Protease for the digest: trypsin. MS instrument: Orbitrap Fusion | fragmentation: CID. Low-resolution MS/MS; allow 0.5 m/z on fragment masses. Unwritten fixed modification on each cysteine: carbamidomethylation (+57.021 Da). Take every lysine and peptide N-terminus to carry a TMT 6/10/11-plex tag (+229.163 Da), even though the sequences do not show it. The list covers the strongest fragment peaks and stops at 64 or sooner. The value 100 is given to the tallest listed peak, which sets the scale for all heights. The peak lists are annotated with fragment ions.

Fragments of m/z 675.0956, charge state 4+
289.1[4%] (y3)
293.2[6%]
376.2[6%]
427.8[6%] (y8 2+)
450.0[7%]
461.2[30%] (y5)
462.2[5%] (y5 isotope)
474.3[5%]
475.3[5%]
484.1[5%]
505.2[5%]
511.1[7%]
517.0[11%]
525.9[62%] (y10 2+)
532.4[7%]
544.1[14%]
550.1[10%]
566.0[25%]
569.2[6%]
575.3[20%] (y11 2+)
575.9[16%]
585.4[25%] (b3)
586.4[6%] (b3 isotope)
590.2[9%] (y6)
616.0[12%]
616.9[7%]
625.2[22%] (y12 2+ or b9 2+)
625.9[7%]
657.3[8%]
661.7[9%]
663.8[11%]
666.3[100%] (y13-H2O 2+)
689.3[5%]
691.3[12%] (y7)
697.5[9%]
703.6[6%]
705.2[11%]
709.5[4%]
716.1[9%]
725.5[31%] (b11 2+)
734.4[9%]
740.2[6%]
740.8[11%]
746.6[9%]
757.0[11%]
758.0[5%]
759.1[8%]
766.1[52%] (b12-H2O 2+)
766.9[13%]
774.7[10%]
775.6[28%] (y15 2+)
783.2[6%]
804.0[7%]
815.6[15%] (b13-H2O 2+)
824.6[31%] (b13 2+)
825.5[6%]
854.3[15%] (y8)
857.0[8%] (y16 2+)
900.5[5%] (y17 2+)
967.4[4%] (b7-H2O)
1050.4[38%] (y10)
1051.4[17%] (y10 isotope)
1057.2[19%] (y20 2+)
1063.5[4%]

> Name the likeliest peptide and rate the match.
NLQPDTSYTVTVVPVYTEGDGGR
Certainty: 99%